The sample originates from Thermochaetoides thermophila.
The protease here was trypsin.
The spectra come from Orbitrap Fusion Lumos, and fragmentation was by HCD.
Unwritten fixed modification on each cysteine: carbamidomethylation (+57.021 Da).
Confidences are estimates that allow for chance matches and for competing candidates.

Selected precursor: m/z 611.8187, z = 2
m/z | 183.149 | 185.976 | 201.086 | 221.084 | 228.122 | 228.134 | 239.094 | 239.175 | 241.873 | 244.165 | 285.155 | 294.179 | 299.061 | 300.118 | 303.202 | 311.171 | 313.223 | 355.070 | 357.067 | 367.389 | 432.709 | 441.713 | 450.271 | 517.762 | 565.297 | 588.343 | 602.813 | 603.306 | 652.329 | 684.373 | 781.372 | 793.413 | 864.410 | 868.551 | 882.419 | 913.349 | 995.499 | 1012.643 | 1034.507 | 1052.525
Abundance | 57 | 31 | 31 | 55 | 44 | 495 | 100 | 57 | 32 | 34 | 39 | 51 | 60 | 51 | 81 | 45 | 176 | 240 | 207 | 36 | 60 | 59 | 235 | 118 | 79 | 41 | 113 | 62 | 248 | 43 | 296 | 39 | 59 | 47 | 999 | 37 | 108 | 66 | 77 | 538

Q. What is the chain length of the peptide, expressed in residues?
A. A total of 12 residues.

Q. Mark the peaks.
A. 303.202 -> y3+ +GVK, 450.271 -> y4+ +F, 565.297 -> y5+ +D, 652.329 -> y6+ +S, 781.372 -> y7+ +E, 882.419 -> y8+ +T, 441.713 -> y8++, 995.499 -> y9+ +L, 1052.525 -> y10+ +G, 228.134 -> b3+ +GLG, 864.410 -> y8-H2O+, 432.709 -> y8-H2O++, 1034.507 -> y10-H2O+, 517.762 -> y10-H2O++, 602.813 -> precursor-H2O++, 603.306 -> precursor-NH3++

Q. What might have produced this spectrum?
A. GLGLTESDFGVK
Match confidence: high

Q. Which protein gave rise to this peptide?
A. Vacuolar protein sorting-associated protein 17 (CTHT_0037840, G0S876, Chaetomium thermophilum), residues 338 to 349.

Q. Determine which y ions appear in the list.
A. y3, y4, y5, y6, y7, y8, y9 and y10.

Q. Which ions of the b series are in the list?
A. b3.

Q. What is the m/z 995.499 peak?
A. The m/z 995.499 peak is y9+, meaning the last 9 residues (LTESDFGVK), charge 1+.